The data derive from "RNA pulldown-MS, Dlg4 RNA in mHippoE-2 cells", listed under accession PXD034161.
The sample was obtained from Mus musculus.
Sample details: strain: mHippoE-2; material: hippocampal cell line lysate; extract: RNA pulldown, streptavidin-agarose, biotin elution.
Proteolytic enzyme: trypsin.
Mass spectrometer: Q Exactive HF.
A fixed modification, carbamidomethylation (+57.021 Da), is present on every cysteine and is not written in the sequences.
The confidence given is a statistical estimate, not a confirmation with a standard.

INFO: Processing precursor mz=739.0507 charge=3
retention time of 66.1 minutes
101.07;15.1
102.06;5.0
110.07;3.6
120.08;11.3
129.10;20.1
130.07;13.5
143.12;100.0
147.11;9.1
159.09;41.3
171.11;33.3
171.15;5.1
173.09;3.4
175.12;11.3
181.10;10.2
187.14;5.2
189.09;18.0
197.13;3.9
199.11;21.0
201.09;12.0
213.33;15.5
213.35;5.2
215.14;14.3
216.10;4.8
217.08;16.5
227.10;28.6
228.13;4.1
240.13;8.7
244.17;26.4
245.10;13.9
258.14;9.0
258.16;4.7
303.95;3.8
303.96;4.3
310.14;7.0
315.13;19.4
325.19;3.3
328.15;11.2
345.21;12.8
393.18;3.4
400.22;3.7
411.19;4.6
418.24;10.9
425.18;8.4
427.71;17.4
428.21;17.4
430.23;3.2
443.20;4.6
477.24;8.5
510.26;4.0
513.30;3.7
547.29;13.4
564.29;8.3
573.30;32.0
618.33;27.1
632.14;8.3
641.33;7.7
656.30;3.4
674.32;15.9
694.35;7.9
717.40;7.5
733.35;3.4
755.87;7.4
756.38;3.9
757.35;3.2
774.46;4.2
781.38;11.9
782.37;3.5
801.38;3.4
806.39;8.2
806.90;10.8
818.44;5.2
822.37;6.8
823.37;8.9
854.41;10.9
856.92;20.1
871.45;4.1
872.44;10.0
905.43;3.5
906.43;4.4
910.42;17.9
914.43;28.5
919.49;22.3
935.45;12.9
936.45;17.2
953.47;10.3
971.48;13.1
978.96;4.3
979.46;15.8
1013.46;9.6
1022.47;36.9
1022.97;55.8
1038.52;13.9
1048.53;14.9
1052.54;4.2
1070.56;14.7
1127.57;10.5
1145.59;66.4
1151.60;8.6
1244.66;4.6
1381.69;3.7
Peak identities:
- 147.11: y1
- 244.17: y2
- 345.21: y3
- 547.29: y5
- 618.33: y6
- 717.40: y7
- 818.44: y8
- 919.49: y9
- 1048.53: y10
- 1145.59: y11
- 573.30: y11++
- 1244.66: y12
- 215.14: b2
- 430.23: b4
- 674.32: b6
- 971.48: b9
- 1070.56: b10
- 129.10: y1-H2O
- 1127.57: y11-H2O
- 564.29: y11-H2O++
- 197.13: b2-H2O
- 325.19: b3-H2O
- 510.26: b5-NH3
- 656.30: b6-H2O
- 854.41: b8-H2O
- 953.47: b9-H2O
- 1052.54: b10-H2O
- 187.14: a2
- 310.14: internal PET-H2O
- 328.15: internal PET
- 443.20: internal PM[+15.9949]PT
- 641.33: internal PM[+15.9949]PTVV
- 101.07: Q immonium
- 102.06: E immonium
Candidate: LTQSPM[+15.9949]PTVVPETTVAMATPK (confident, 99%)
Mods: oxidation on M6
Chemical formula: C96H163N23O32S2
Mass error: +1.2 ppm
Intensity explained: 34%
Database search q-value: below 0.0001
From protein: tRNA-dihydrouridine(47) synthase [NAD(P)(+)]-like (Dus3l, Q91XI1)
Position in protein: 224-244
Species: Mus musculus
Precursor neutral mass: 2214.130 Da
Stretches of unproven order: L1-T2, Q3-S4, P5-M6, P7-V9, M17-A18
Apparently also in the isolation window: GLSEDTTEETLKESFEGSVR (3+), giving b2 171.11, y1 175.12, b3 258.14, y4 418.24, y6 694.35, y7 781.38, y8 910.42, y9 1038.52, y10 1151.60, y12 1381.69